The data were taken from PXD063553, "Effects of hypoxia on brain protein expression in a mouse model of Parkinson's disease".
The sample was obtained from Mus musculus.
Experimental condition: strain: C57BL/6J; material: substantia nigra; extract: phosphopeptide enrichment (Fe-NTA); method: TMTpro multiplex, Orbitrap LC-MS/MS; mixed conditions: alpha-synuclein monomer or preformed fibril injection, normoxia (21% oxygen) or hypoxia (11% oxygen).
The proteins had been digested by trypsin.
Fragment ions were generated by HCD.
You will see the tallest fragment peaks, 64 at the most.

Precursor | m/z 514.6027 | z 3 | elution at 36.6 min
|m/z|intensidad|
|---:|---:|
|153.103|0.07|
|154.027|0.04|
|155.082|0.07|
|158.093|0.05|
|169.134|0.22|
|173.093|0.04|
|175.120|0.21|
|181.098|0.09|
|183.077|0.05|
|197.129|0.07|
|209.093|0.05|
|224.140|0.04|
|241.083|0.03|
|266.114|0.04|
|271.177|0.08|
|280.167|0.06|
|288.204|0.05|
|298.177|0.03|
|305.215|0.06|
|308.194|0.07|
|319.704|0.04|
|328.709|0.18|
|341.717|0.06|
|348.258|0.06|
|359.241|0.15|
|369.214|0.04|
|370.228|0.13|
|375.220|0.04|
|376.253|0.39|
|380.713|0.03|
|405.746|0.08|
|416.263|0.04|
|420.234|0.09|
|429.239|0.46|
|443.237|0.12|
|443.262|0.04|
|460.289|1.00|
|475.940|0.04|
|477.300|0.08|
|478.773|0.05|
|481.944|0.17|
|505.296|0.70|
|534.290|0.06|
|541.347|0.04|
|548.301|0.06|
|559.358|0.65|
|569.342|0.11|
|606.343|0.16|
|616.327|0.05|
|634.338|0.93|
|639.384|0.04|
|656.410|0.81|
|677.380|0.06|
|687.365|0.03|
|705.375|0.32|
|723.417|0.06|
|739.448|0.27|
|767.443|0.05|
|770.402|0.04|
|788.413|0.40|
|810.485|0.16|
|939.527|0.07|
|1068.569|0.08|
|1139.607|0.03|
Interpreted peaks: 155.082 int(TA-H2O), 158.093 y(1)-NH3, 169.134 int(PV-CO), 173.093 int(TA), 175.120 y(1), 197.129 int(PV), 271.177 y(2)-NH3, 280.167 int(PVT-H2O), 288.204 y(2), 298.177 int(PVT), 305.215 tag ion, 319.704 y(6)-H2O^2, 328.709 y(6)^2, 348.258 a(1), 359.241 y(3), 369.214 int(PVTA), 370.228 y(7)-H3PO4^2, 376.253 b(1), 405.746 y(8)-H3PO4^2, 443.262 y(4)-NH3, 460.289 y(4), 477.300 a(2), 481.944 parent-H3PO4^3, 505.296 b(2), 541.347 y(5)-H2O, 559.358 y(5), 606.343 a(3), 616.327 b(3)-H2O, 634.338 b(3), 639.384 y(6)-NH3, 656.410 y(6), 677.380 a(4), 687.365 b(4)-H2O, 705.375 b(4), 739.448 y(7)-H3PO4, 788.413 b(5)-H3PO4, 810.485 y(8)-H3PO4, 939.527 y(9)-H3PO4, 1068.569 y(10)-H3PO4
Ranked matches:
1. [TMTpro]-AEEAT[Phospho]PVTALR - 99%
Molecular formula: C57[13C]7H110N15[15N]2O24P
Theoretical neutral mass: 1540.7823 Da
Matched intensity: 81%
Cleavages seen: 10 of 10
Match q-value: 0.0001
Neutral mass: 1540.786 Da
Residues the ladder does not order: none